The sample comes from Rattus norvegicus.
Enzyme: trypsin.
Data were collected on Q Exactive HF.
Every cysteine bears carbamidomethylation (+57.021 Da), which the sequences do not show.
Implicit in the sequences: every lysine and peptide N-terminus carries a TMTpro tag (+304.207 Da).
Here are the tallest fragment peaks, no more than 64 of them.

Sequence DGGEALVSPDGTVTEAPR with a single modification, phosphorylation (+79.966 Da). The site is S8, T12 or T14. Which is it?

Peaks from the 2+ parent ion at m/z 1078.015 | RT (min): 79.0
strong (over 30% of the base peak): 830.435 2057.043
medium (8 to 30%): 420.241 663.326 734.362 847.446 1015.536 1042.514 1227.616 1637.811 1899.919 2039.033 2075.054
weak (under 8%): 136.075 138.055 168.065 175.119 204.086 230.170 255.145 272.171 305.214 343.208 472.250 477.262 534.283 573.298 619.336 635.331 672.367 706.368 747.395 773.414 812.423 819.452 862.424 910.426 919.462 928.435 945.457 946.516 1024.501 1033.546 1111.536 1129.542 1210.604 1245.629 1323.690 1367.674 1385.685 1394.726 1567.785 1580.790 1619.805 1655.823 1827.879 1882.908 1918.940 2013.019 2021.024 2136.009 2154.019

ion(s): y7 at 773.414, y8 at 830.435 and y10 at 1042.514 | fits: S8 | does not fit: T12. There is a fit between y5 at 573.298, y8 at 830.435 and y10 at 1042.514 and S8, and none between y5 at 573.298, y8 at 830.435 and y10 at 1042.514 and T14. The location is S8: DGGEALVS(+79.97)PDGTVTEAPR.

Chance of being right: 99%
Fragment ions:
* 175.119 = y1
* 272.171 = y2
* 343.208 = y3
* 472.250 = y4
* 573.298 = y5
* 672.367 = y6
* 773.414 = y7
* 830.435 = y8
* 945.457 = y9
* 1042.514 = y10
* 420.241 = b1
* 477.262 = b2
* 534.283 = b3
* 663.326 = b4
* 734.362 = b5
* 847.446 = b6
* 946.516 = b7
* 255.145 = y2-NH3
* 812.423 = y8-H2O
* 928.435 = y9-NH3
* 1024.501 = y10-H2O
* 1111.536 = y11-H3PO4
* 1210.604 = y12-H3PO4
* 1323.690 = y13-H3PO4
* 1394.726 = y14-H3PO4
* 1580.790 = y16-H3PO4
* 1637.811 = y17-H3PO4
* 1015.536 = b8-H3PO4
* 1227.616 = b10-H3PO4
* 1385.685 = b12-H3PO4
* 635.331 = a4
* 706.368 = a5
* 819.452 = a6
* 305.214 = intact tag